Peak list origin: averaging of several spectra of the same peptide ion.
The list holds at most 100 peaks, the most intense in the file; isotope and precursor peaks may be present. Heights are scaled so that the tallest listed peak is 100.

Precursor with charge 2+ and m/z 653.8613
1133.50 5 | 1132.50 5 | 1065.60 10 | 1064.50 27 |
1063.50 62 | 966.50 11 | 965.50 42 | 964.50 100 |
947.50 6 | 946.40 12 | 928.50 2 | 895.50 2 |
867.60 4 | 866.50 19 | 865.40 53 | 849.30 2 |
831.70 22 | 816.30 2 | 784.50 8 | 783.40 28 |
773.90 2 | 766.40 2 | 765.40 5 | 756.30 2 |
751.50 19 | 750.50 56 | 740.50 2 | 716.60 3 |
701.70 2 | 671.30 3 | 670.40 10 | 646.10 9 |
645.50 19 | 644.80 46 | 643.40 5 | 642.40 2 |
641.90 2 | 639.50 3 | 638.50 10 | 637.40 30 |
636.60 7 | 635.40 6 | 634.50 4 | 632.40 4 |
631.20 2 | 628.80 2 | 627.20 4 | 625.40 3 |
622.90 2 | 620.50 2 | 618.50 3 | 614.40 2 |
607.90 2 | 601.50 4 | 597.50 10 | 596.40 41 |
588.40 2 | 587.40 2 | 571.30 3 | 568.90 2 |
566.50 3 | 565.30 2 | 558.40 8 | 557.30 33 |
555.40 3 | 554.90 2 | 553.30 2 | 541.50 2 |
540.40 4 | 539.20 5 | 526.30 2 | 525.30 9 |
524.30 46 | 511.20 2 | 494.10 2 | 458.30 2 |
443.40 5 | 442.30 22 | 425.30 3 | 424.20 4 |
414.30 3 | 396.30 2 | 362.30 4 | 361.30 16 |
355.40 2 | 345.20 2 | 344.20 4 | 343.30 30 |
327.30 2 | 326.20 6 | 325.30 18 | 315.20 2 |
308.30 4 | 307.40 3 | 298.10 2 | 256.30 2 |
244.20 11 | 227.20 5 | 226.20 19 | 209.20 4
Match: DKVVDLLYWR, 99%
PTMs: none
Explained intensity: 75%
Order not fixed by the main ion series: none
Ions assigned: b2-H2O = 226.20, b2 = 244.20, a3 = 315.20, b3-H2O = 325.30, b3 = 343.30, y2 = 361.30, y2 M+1 = 362.30, a4 = 414.30, b4 = 442.30, b4 M+1 = 443.40, y3 = 524.30, y3 M+1 = 525.30, b5 = 557.30, b5 M+1 = 558.40, y9++ = 596.40, y4 = 637.40, y4 M+1 = 638.50, precursor-H2O++ = 644.80, b6 = 670.40, b6 M+1 = 671.30, y5 = 750.50, y5 M+1 = 751.50, b7-H2O = 765.40, b7 = 783.40, b7 M+1 = 784.50, y6 = 865.40, y6 M+1 = 866.50, b8 or y7-H2O = 946.40, y7 = 964.50, y7 M+1 = 965.50, y8 = 1063.50, y8 M+1 = 1064.50, b9 = 1132.50

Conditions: Organism(s): Rattus norvegicus. Precursors were fragmented using CID. Expect fragment mass errors of up to 0.5 m/z.